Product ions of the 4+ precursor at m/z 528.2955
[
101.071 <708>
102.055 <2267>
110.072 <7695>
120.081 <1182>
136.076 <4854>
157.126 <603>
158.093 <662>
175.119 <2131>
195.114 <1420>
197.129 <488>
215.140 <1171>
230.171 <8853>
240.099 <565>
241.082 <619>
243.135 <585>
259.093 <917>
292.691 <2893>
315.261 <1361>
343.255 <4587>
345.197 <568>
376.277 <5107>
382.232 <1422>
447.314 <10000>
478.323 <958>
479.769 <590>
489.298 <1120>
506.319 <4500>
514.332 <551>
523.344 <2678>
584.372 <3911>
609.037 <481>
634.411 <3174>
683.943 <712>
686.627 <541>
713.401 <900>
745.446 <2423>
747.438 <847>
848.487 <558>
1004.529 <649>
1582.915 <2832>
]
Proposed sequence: LYK[TMT6plex]EELEQTYHAK[TMT6plex] (prob. 0.99)
Molecular formula: C91[13C]8H154N20[15N]2O28
Monoisotopic mass: 2109.1512 Da
Intensity explained: 67%
Cleavages seen: 7 of 12
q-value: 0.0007
Taxon: Homo sapiens
Neutral mass: 2109.153 Da
Order not fixed by the main ion series: L1-K3, E5-Q8
Peaks accounted for:
imm. Q 101.071
imm. E 102.055
imm. H 110.072
imm. Y 136.076
int(EL-28) 215.140
whole tag 230.171
int(EE-18) 241.082
int(EL) 243.135
int(EE) 259.093
y3^2+ 292.691
y1 376.277
b4^2+ 382.232
y2 447.314
y6-18^2+ 479.769
y3 584.372
b3 634.411
b4-18 745.446
y4 747.438
y5 848.487

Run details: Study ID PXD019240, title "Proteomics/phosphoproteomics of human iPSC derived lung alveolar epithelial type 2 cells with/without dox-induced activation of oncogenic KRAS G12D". Material from Homo sapiens was analysed. Experimental condition: strain: iPSC line with NKX2-1 GFP and SFTPC tdTomato reporters; material: iPSC-derived alveolar epithelial type 2 cells; genotype: doxycycline-inducible KRAS G12D in AAVS1; extract: whole proteome; tmt mix: doxycycline vs vehicle. Proteolysis was carried out with trypsin. MS/MS acquired on Q Exactive HF-X. The peak lists were processed by MaxQuant, which moves fragments of known charge to their 1+ m/z.